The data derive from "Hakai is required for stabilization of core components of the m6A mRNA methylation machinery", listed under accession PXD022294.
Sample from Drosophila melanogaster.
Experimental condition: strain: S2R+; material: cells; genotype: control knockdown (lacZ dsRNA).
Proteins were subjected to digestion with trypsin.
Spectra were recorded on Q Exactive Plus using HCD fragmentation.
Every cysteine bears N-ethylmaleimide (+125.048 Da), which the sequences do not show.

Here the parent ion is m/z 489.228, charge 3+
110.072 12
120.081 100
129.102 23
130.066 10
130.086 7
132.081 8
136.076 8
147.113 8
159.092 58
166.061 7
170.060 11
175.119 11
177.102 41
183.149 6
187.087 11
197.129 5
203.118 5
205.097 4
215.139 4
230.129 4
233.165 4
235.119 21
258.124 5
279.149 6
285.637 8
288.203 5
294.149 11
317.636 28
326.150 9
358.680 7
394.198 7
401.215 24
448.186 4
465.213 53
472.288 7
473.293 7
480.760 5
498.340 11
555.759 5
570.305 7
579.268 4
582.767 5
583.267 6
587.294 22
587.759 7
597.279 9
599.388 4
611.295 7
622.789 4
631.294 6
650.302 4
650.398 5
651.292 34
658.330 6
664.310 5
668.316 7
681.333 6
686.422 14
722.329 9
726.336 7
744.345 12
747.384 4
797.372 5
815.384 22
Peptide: GFPHGTFAWGNM(+15.99)K 0.99
Modified residues: oxidation on M12
Molecular formula: C68H92N18O17S
Calculated monoisotopic mass: 1464.6609 Da
Share of listed intensity explained: 73%
Cleavages seen: 8 of 12
Precursor neutral mass: 1464.662 Da
Order taken from the database: G1-F2, H4-T6, G10-N11
Ions assigned: y1 = 147.113, y2 = 294.149, y4 = 465.213, y5 = 651.292, y5^2+ = 326.150, y6 = 722.329, y10^2+ = 582.767, y11^2+ = 631.294, b2 = 205.097, b6 = 597.279, b7 = 744.345, b8 = 815.384, y1-H2O = 129.102, y1-NH3 = 130.086, y4-CH4SO = 401.215, y4-NH3 = 448.186, y5-CH4SO = 587.294, y5-NH3^2+ = 317.636, y6-CH4SO = 658.330, b2-H2O = 187.087, b6-H2O = 579.268, b7-H2O = 726.336, b8-H2O = 797.372, a2 = 177.102, internal AW-CO = 230.129, internal PH = 235.119, internal AW = 258.124, internal PHGTFA = 611.295, H immonium = 110.072, F immonium = 120.081, W immonium = 159.092, y10^2+ isotope = 583.267